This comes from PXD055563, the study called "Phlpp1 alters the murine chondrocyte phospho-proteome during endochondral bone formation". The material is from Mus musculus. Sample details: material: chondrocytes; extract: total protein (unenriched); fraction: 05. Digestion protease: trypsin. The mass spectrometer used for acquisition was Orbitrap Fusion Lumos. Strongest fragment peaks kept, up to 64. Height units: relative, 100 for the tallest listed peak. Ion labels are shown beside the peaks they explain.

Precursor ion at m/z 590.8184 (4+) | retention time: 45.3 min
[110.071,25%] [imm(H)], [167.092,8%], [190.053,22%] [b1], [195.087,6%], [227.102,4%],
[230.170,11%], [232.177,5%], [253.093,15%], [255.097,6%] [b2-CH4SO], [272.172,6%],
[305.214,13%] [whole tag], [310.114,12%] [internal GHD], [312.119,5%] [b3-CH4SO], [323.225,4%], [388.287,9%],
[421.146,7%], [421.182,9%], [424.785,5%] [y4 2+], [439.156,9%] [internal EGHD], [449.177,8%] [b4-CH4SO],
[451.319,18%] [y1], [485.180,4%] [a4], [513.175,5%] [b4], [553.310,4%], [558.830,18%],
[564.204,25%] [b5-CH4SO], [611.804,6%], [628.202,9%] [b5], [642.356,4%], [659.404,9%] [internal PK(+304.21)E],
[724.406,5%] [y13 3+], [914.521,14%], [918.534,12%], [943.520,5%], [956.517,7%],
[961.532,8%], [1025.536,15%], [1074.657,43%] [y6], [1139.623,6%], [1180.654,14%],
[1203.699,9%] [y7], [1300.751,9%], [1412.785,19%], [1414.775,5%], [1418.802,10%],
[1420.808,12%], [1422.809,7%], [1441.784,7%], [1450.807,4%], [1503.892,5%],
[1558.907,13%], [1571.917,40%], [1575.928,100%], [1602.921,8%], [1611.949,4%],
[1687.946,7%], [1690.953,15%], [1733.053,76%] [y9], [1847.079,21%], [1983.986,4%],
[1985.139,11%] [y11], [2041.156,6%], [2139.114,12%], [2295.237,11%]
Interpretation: (+42.01)-M(+15.99)EGHDPK(+304.21)EPEQLRK(+304.21)
P(correct): 99%
Mods: acetylation on the N-terminus, oxidation on M1, a TMTpro tag on K7 and a TMTpro tag on K14
Theoretical neutral mass: 2359.2451 Da
Matched intensity: 38%
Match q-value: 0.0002
Protein: Heterogeneous nuclear ribonucleoprotein A3 (Gm6793, B2RXM2)
Organism: Mus musculus